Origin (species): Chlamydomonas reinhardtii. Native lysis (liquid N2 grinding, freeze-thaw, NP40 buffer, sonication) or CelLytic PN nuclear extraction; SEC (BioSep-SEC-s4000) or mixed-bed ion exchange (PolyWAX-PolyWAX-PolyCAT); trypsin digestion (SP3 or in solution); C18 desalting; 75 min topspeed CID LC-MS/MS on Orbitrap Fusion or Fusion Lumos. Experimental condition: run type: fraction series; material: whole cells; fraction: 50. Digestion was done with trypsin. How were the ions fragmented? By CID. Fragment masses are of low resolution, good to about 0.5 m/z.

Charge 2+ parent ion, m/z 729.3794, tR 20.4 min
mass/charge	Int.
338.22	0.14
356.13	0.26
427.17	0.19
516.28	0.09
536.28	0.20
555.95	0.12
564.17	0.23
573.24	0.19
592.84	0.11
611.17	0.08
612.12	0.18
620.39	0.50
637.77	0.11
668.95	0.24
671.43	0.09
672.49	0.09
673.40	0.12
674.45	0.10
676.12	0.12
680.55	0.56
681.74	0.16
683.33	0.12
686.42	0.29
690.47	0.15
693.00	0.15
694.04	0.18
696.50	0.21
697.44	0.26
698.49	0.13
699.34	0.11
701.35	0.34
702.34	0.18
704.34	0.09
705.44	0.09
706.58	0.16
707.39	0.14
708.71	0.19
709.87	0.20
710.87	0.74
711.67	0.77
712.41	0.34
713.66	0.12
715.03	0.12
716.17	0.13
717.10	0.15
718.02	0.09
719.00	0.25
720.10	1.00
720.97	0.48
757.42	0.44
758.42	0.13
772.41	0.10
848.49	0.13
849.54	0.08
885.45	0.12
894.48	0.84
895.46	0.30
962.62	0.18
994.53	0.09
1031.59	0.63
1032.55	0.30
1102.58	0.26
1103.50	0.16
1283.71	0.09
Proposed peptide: AFHAHHAINNAVR
P(correct): 0.99
Molecular formula: C64H96N24O16; Calculated monoisotopic mass: 1456.7436 Da; Precursor mass error: +0.4 ppm; Explained intensity: 49%; Backbone bonds with an ion: 9 of 12; Protein: HNH nuclease domain-containing protein (CHLRE_09g403900v5, A8J1M7); Protein positions: 286-298; Measured neutral mass: 1456.744 Da; Peptide ends: one end was not made by the enzyme; Order taken from the database: N9-V12
Fragment ions:
ion	m/z
b(3)-H2O	338.22
b(3)	356.13
b(4)	427.17
y(9)++	516.28
a(5)	536.28
b(5)	564.17
y(5)	573.24
y(11)++	620.39
b(6)-H2O	683.33
y(6)	686.42
y(12)++	694.04
b(6)	701.35
b(6) isotope	702.34
p-H2O++	720.10
y(7)	757.42
y(7) isotope	758.42
b(7)	772.41
b(8)	885.45
y(8)	894.48
y(8) isotope	895.46
y(9)	1031.59
y(9) isotope	1032.55
y(10)	1102.58
y(10) isotope	1103.50
b(12)	1283.71